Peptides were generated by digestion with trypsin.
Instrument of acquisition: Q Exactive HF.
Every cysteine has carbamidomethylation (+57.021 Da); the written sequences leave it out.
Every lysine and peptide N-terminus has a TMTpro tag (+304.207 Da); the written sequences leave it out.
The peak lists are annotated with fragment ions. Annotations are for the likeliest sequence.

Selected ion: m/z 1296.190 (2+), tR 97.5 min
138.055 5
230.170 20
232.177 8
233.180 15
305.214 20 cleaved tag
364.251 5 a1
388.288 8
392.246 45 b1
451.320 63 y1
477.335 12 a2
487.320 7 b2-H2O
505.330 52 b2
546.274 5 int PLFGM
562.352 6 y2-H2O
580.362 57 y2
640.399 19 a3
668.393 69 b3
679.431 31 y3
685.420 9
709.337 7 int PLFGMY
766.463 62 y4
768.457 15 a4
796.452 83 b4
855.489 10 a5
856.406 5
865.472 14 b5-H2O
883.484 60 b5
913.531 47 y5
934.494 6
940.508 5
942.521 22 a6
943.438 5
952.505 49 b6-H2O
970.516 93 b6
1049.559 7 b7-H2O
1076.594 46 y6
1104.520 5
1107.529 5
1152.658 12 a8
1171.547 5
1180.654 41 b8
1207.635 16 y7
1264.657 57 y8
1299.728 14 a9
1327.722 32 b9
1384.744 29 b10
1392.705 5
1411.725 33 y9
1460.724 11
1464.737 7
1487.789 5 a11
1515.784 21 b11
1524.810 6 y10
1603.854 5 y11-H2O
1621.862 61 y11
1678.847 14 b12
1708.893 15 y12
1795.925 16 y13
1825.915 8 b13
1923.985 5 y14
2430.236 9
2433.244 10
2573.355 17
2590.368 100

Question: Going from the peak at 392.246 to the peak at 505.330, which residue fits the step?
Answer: Measured gap 113.084 versus residue mass 113.084: a match to leucine or isoleucine (L/I).

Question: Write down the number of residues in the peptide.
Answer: It has 17 residues.

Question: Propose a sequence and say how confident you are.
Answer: SLYQSSPLFGMYFSVEK [strong, 90%]; else SIYQSSPLFGMYFSVEK [very weak, 10%]
Mass alone cannot separate the I and L versions.

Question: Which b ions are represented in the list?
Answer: b1, b2, b3, b4, b5, b6, b8, b9, b10, b11, b12 and b13.

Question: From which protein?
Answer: Mitochondrial amidoxime reducing component 2 (Mtarc2, O88994), residues 307 to 323 (shared; other genes: 1).

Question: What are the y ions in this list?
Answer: y1, y2, y3, y4, y5, y6, y7, y8, y9, y10, y11, y12, y13 and y14.

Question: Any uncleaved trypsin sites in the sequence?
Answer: No, none.